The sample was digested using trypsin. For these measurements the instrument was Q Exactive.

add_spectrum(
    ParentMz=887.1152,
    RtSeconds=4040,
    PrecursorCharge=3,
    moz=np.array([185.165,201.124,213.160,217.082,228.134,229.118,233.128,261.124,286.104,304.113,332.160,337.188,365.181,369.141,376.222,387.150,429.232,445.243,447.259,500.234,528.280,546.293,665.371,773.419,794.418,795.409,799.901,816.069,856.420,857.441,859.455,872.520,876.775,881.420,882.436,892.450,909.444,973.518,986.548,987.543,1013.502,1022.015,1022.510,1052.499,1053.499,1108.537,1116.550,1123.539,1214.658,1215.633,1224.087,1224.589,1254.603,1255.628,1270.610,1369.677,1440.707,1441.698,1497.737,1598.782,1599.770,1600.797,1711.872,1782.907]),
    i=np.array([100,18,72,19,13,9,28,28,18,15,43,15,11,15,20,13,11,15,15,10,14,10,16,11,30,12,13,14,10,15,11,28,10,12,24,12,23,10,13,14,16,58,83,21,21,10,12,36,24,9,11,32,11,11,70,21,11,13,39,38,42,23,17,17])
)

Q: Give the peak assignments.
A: 665.371 = y5, 794.418 = y6, 909.444 = y7, 1052.499 = y8, 1123.539 = y9, 1270.610 = y10, 1369.677 = y11, 1440.707 = y12, 1497.737 = y13, 1598.782 = y14, 799.901 = y14(2+), 1711.872 = y15, 1782.907 = y16, 1022.015 = y18(2+), 1224.087 = y22(2+), 213.160 = b2, 429.232 = b4, 1013.502 = y18-NH3(2+), 185.165 = a2, 201.124 = VT internal, 217.082 = TD internal, 228.134 = GAV internal, 233.128 = PY-CO internal, 261.124 = PY internal, 286.104 = TDS-H2O internal, 304.113 = TDS internal, 332.160 = PYA internal, 445.243 = PYAL internal, 546.293 = PYALT internal, 1022.510 = y18(2+)+i, 1053.499 = y8+i, 1441.698 = y12+i

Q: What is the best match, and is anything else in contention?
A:
  IVTDSTPYALTGAVFAE[Methyl]DESFQKR [90%]

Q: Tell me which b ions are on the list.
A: b2 and b4.

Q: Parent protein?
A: L-glutamate gamma-semialdehyde dehydrogenase (LOC103514504, A0A3Q0J968), residues 449 to 472.